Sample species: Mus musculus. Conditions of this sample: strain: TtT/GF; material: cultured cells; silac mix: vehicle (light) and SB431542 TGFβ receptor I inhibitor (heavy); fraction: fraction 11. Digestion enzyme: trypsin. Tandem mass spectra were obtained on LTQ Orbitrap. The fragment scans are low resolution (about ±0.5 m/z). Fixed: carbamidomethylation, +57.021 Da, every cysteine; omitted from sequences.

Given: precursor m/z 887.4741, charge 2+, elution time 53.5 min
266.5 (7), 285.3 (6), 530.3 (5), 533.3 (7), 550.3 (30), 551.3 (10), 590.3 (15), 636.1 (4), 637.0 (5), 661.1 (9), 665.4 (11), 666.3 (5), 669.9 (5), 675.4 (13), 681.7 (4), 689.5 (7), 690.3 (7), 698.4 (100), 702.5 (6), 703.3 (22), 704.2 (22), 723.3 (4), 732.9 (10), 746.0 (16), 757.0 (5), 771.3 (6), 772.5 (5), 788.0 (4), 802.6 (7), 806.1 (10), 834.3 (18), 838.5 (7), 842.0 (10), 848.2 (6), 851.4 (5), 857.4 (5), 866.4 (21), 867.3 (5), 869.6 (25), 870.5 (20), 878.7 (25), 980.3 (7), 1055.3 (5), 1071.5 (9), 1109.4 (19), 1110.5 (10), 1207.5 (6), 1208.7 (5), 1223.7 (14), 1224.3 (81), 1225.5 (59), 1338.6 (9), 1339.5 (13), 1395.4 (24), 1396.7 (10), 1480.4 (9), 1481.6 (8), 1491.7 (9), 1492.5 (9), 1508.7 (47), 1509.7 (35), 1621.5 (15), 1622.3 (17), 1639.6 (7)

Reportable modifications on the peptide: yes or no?
Yes, record a heavy SILAC label on R1 and a heavy SILAC label on K15.

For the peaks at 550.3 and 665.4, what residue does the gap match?
The spacing of 115.1 matches aspartate (D), whose residue mass is 115.0.

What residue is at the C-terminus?
Lysine, symbol K.

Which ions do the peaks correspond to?
y5-NH3 533.3, y5 550.3, y5 iso1 551.3, b5 590.3, y6 665.4, y6 iso1 666.3, b11 2+ 669.9, a6 675.4, b12 2+ 698.4, b6 703.3, a7 838.5, b7 866.4, b7 iso1 867.3, parent-H2O 2+ 878.7, b8 980.3, y9 1071.5, b9 1109.4, b9 iso1 1110.5, b10-NH3 1207.5, b10-NH3 iso1 1208.7, b10 1224.3, b10 iso1 1225.5, b11 1338.6, b12 1395.4, b13-NH3 1491.7, b13 1508.7, b13 iso1 1509.7

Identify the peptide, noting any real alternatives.
R(+6)GPCIIYNEDNGIIK(+6)
Conf.: 99%
Next best: none in contention

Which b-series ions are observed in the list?
b5, b6, b7, b8, b9, b10, b11, b12 and b13.

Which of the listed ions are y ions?
y5, y6 and y9.

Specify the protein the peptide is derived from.
Large ribosomal subunit protein uL4 (Rpl4, Q9D8E6), residues 205 to 219.

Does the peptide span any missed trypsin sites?
Count: 0.